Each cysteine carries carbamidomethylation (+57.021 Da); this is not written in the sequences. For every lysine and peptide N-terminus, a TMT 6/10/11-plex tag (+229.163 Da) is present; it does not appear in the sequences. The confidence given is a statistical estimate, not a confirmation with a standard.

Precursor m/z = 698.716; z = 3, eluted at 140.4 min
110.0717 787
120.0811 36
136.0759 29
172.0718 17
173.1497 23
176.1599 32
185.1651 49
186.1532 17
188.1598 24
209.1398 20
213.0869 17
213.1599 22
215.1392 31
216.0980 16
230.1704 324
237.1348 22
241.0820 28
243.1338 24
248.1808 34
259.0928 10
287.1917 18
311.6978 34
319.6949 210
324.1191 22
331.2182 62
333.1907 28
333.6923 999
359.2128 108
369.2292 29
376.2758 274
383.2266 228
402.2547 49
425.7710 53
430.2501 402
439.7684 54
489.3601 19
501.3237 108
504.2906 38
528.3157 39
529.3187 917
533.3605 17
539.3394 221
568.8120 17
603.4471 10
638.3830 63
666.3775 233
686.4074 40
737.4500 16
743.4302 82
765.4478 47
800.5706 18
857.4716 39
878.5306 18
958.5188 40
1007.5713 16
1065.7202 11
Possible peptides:
- EAVHVIEETNGFYK - almost certain
Molecular formula: C90[13C]8H150N20[15N]2O28 | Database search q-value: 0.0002 | Measured neutral mass: 2093.126 Da
Peak annotations: 376.2758 -> y1 | 539.3394 -> y2 | 686.4074 -> y3 | 743.4302 -> y4 | 857.4716 -> y5 | 958.5188 -> y6 | 359.2128 -> b1 | 430.2501 -> b2 | 529.3187 -> b3 | 666.3775 -> b4 | 333.6923 -> b4(2+) | 765.4478 -> b5 | 383.2266 -> b5(2+) | 878.5306 -> b6 | 439.7684 -> b6(2+) | 1007.5713 -> b7 | 504.2906 -> b7(2+) | 568.8120 -> b8(2+) | 331.2182 -> a1 | 402.2547 -> a2 | 501.3237 -> a3 | 638.3830 -> a4 | 737.4500 -> a5 | 172.0718 -> int(NG) | 185.1651 -> int(VI-28) | 209.1398 -> int(VH-28) | 213.1599 -> int(VI) | 215.1392 -> int(IE-28) | 216.0980 -> int(TN) | 237.1348 -> int(VH) | 241.0820 -> int(EE-18) | 243.1338 -> int(IE) | 259.0928 -> int(EE) | 110.0717 -> immonium H | 120.0811 -> immonium F | 136.0759 -> immonium Y | 230.1704 -> whole tag

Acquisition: Species sampled: Emiliania huxleyi. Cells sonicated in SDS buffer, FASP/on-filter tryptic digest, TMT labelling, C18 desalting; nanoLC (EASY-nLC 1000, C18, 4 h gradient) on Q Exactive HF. Cleavage enzyme: trypsin. Instrument = Q Exactive HF; fragmentation = HCD.